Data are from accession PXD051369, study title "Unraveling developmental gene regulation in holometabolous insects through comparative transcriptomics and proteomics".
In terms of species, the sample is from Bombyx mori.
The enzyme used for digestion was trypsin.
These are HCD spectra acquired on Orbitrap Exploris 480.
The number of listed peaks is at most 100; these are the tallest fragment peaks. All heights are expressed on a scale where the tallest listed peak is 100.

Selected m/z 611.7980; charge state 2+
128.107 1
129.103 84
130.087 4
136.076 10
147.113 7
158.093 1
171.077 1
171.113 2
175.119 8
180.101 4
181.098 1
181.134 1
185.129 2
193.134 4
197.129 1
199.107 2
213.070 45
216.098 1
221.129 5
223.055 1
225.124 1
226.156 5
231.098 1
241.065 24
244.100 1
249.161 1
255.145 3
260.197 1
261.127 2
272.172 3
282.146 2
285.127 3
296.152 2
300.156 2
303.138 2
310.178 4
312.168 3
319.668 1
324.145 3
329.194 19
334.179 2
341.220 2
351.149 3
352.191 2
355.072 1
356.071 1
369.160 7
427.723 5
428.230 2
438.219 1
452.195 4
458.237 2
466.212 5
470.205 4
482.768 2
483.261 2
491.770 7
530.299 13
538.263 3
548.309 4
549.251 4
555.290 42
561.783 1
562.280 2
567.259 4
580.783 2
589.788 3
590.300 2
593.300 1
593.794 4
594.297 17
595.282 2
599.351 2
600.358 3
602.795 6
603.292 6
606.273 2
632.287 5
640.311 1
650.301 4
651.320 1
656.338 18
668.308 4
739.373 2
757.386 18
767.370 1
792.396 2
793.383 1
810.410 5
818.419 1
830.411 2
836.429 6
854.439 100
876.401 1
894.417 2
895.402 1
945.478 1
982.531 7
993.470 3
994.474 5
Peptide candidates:
  C[Pyro-carbamidomethyl]PKPTTPEGPR - moderate
Observed mass: 1221.581 Da
Peak identities: 175.119: y1, 272.172: y2, 329.194: y3, 458.237: y4, 555.290: y5, 656.338: y6, 757.386: y7, 854.439: y8, 427.723: y8 2+, 982.531: y9, 491.770: y9 2+, 241.065: b2, 369.160: b3, 466.212: b4, 567.259: b5, 668.308: b6, 158.093: y1-NH3, 255.145: y2-NH3, 312.168: y3-NH3, 538.263: y5-NH3, 319.668: y6-H2O 2+, 739.373: y7-H2O, 836.429: y8-H2O, 482.768: y9-H2O 2+, 483.261: y9-NH3 2+, 223.055: b2-H2O, 351.149: b3-H2O, 549.251: b5-H2O, 650.301: b6-H2O, 876.401: b8-H2O, 213.070: a2, 438.219: a4, 640.311: a6, 602.795: precursor-H2O 2+, 171.113: PT-CO internal, 181.098: PT-H2O internal, 199.107: PT internal, 226.156: PK internal, 282.146: PTT-H2O internal, 300.156: PTT internal, 603.292: precursor-H2O 2+ iso1